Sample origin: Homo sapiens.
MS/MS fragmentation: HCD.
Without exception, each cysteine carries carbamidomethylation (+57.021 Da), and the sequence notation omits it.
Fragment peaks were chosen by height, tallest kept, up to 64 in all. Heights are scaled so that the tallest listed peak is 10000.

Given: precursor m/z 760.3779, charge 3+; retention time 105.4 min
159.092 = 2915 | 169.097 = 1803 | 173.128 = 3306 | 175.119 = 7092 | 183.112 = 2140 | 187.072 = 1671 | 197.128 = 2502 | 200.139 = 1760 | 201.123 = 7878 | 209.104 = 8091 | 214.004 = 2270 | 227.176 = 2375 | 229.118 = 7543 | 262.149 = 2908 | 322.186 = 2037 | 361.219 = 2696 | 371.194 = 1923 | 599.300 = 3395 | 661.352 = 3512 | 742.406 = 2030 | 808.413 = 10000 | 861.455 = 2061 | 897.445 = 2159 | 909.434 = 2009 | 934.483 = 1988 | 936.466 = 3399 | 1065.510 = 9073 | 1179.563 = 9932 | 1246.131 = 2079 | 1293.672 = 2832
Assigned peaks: y1 +R (175.119); y2 +S (262.149); y3 +V (361.219); y5 +NW (661.352); y6 +F (808.413); y7 +Q (936.466); y8 +E (1065.510); y9 +N (1179.563); b2 +LN(+0.98) (229.118); b6-H2O (599.300); a2 (201.123); internal LL (227.176); internal LEQ (371.194); imm(W) (159.092)
Proposed peptide: LN(+0.98)TSSLLEQLNEQFNWVSR
Estimated confidence: secure, 98%
Chemical formula: C100H155N27O34; Precursor error: -4.9 ppm; Share of listed intensity explained: 65%; Bond coverage: 9 of 18; Organism: Homo sapiens